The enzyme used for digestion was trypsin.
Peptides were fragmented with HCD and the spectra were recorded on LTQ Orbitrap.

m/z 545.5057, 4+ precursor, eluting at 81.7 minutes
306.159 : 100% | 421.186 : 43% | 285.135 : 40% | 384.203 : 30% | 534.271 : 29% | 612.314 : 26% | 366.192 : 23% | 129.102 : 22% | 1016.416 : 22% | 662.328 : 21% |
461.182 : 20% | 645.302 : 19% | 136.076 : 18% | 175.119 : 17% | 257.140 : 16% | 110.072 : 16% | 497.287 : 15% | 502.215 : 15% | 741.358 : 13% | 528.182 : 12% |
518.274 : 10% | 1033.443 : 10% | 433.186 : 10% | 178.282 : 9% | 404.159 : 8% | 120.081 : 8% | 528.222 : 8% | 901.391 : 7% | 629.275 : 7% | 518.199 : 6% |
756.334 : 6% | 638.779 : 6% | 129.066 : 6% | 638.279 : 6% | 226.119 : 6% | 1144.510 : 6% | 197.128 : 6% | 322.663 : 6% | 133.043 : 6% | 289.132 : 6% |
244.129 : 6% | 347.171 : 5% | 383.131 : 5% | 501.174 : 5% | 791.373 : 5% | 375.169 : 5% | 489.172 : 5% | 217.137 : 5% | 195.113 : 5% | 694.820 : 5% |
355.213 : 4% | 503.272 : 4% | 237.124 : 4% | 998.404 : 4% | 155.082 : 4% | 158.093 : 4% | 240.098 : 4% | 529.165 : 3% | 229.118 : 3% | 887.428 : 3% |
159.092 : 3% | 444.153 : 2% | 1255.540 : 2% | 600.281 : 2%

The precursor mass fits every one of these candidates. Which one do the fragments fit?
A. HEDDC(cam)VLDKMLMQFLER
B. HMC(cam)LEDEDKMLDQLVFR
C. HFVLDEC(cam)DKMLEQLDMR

Candidate C, HFVLDEC(cam)DKMLEQLDMR.

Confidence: 99%
Annotated peaks:
  306.16 y2
  421.19 y3
  285.14 b2
  384.20 b3
  534.27 y4
  612.31 b5
  366.19 b3-H2O
  1016.42 b8
  662.33 y5
  645.30 y5-NH3
  175.12 y1
  257.14 a2
  110.07 H immonium
  497.29 b4
  741.36 b6
  404.16 y3-NH3
  120.08 F immonium
  901.39 b7
  629.28 b10-H2O(2+)
  638.78 b10(2+) 13C
  638.28 b10(2+)
  1144.51 b9
  322.66 y5-H2O(2+)
  133.04 C(cam) immonium
  289.13 y2-NH3
  244.13 int(DK)
  791.37 y6
  375.17 int(DKM)
  694.82 b11(2+)
  998.40 b8-H2O
  158.09 y1-NH3
  229.12 int(LD)
  887.43 y7-NH3